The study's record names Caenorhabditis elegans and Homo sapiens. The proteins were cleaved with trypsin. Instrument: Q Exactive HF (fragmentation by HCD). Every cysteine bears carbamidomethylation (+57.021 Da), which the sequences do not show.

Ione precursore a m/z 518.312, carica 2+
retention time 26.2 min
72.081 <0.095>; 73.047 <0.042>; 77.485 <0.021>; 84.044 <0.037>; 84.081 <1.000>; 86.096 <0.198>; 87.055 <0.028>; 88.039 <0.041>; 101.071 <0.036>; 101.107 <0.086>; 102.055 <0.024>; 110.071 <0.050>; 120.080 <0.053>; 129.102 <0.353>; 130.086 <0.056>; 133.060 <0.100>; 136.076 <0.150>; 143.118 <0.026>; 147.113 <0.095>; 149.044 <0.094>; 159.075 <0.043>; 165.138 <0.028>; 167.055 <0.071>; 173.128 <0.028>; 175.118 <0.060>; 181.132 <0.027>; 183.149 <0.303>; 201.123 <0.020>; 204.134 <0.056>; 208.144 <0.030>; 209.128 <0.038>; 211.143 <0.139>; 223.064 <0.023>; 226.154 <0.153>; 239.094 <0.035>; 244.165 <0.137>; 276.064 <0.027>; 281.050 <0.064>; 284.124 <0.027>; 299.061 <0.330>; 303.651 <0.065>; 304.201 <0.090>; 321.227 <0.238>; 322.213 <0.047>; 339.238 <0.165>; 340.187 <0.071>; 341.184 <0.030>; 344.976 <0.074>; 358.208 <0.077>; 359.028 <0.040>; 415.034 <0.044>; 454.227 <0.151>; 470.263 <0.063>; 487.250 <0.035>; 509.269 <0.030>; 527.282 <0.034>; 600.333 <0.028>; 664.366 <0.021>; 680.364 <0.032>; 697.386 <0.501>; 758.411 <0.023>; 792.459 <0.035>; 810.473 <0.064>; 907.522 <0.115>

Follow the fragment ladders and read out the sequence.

The precursor ion at m/z 518.312 carries charge 2+, so its neutral mass is 1034.609 Da.

The y ladder begins at 19.018 (water plus a proton) and is read from the C-terminus:
y1 147.113: +128.095 = K
y2 244.165: +97.052 = P
y3 358.208: +114.043 = N
y4 487.250: +129.042 = E
y5 600.333: +113.083 = L/I
y6 697.386: +97.053 = P
y7 810.473: +113.087 = L/I
y8 907.522: +97.049 = P
From the last y ion to the intact peptide (MH+): 128.09 = K

From the N-terminus, the b series, with one proton (1.007) as its origin:
b2 226.154: +225.147 = a mass that would fit K + P
b3 339.238: +113.084 = L/I
b? 792.459: +453.221 = unidentified residues
MH+ - H2O - last b ion: 225.15 = a mass that would fit K + P

We match the spectrum to KPIPLENPK, calculated mass 1034.612 Da. Note that the steps do not separate L from I.

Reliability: near certain, 99%
Peaks accounted for: 84.044 -> imm(E-H2O); 84.081 -> imm(K-NH3); 86.096 -> imm(L/I); 87.055 -> imm(N); 101.107 -> a1; 102.055 -> imm(E); 129.102 -> y1-H2O; 130.086 -> y1-NH3; 147.113 -> y1; 208.144 -> b2-H2O; 209.128 -> b2-NH3; 226.154 -> b2; 244.165 -> y2; 321.227 -> b3-H2O; 322.213 -> b3-NH3; 339.238 -> b3; 340.187 -> internal-PLE; 341.184 -> y3-NH3; 358.208 -> y3; 454.227 -> internal-PLEN; 487.250 -> y4; 600.333 -> y5; 664.366 -> internal-PIPLEN; 680.364 -> y6-NH3; 697.386 -> y6; 792.459 -> b7; 810.473 -> y7; 907.522 -> y8